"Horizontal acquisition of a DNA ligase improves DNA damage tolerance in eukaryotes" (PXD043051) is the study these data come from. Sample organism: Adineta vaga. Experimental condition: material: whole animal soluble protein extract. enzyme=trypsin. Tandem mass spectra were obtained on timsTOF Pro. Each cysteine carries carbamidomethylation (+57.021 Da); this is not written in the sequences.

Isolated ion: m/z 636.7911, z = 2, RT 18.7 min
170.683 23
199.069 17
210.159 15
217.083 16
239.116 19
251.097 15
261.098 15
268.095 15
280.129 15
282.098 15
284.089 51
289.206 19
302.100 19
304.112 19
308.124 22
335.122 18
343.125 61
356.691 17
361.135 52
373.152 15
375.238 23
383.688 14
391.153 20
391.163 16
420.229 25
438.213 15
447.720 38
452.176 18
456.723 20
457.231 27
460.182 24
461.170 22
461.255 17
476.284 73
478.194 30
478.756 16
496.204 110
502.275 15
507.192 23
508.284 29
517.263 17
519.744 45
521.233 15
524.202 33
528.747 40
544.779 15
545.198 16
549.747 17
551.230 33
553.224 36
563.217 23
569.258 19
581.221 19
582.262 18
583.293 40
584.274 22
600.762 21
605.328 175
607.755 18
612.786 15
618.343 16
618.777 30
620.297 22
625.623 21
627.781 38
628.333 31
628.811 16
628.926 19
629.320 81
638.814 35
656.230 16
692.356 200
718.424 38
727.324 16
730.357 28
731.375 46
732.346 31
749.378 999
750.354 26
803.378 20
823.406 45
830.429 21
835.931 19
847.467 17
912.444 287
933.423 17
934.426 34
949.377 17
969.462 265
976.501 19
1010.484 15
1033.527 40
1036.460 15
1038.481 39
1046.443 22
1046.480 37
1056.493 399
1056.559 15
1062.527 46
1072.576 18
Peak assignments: 375.238 -> y3; 476.284 -> y4; 605.328 -> y5; 692.356 -> y6; 749.378 -> y7; 912.444 -> y8; 456.723 -> y8++; 969.462 -> y9; 1056.493 -> y10; 528.747 -> y10++; 217.083 -> b2; 304.112 -> b3; 361.135 -> b4; 524.202 -> b5; 581.221 -> b6; 731.375 -> y7-H2O; 732.346 -> y7-NH3; 447.720 -> y8-H2O++; 1038.481 -> y10-H2O; 519.744 -> y10-H2O++; 584.274 -> y11-H2O++; 199.069 -> b2-H2O; 343.125 -> b4-H2O; 563.217 -> b6-H2O; 496.204 -> a5; 553.224 -> a6; 627.781 -> precursor-H2O++; 308.124 -> internal SGY
Leading candidate: SESGYGSETSLR (very high, 99%)
Mods: none
Chemical formula: C51H81N15O23
Share of listed intensity explained: 66%
Bonds covered: 8 of 11
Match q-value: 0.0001
Measured neutral mass: 1271.568 Da